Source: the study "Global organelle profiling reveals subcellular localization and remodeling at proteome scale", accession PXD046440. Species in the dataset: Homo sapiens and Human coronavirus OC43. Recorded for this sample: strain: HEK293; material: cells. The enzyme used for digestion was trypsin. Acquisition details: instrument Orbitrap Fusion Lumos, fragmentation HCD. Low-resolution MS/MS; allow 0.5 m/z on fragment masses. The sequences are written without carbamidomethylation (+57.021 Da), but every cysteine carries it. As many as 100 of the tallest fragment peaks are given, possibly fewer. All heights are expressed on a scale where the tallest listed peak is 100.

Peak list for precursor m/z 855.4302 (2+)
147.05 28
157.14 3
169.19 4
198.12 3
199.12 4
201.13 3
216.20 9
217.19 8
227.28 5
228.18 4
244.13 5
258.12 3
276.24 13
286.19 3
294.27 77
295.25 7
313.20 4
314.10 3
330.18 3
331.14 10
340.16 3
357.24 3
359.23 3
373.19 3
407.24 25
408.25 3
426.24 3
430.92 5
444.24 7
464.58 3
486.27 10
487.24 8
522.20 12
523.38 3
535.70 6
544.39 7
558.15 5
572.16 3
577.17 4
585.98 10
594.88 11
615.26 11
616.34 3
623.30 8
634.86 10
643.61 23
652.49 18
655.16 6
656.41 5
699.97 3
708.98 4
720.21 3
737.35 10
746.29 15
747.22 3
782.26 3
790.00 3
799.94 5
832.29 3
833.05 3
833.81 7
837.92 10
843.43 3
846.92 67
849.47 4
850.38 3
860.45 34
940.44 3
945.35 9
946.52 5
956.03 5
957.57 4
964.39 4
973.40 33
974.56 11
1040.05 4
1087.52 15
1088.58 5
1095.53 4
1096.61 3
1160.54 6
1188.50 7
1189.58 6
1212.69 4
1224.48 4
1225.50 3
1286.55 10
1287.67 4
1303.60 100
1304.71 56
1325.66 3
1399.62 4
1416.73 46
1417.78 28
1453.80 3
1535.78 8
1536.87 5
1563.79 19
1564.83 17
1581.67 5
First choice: RSLEEMNINTDIFK
P(correct): 99%
Modified residues: none
Chemical formula: C73H120N20O25S
Theoretical neutral mass: 1708.8454 Da
Mass error: +0.2 ppm
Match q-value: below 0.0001
Order not shown by the fragments: R1-S2
Peak annotations:
y1 147.05
a2 216.20
b2 244.13
y2-H2O 276.24
y2 294.27
b3-NH3 340.16
b3 357.24
y3 407.24
y3 M+1 408.25
b4 486.27
y4 522.20
y4 M+1 523.38
b10^2 594.88
b5 615.26
b5 M+1 616.34
y5 623.30
b11^2 652.49
y6 737.35
b6 746.29
b6 M+1 747.22
b7-NH3 843.43
b7 860.45
b8 973.40
b8 M+1 974.56
b9 1087.52
b9 M+1 1088.58
y9 1095.53
y9 M+1 1096.61
a10 1160.54
b10 1188.50
b10 M+1 1189.58
b11-NH3 1286.55
b11-NH3 M+1 1287.67
b11 1303.60
b11 M+1 1304.71
b12-NH3 1399.62
b12 1416.73
b12 M+1 1417.78
b13 1563.79
b13 M+1 1564.83